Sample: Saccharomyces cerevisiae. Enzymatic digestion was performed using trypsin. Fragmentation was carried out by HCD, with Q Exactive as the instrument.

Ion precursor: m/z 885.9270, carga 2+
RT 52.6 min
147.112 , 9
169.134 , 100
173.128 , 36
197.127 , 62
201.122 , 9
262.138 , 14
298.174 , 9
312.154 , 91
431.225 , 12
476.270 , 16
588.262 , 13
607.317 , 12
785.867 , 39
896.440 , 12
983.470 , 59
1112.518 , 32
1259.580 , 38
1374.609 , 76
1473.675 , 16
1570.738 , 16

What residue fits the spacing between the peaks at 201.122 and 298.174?
The separation is 97.052, consistent with proline (P) at residue mass 97.053.

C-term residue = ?
That is lysine (K).

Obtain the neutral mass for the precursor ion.
It comes to 1769.839 Da, via (m/z − 1.00728) × 2.

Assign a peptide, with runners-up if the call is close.
SLPVDFESSTTMTIDK
Confidence: 99%

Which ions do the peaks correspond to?
147.112 = y1, 169.134 = internal PV-CO, 173.128 = a2, 197.127 = internal PV, 201.122 = b2, 262.138 = y2, 298.174 = b3, 312.154 = internal PVD, 476.270 = y4, 588.262 = internal PVDFE, 607.317 = y5, 785.867 = y14++, 896.440 = y8, 983.470 = y9, 1112.518 = y10, 1259.580 = y11, 1374.609 = y12, 1473.675 = y13, 1570.738 = y14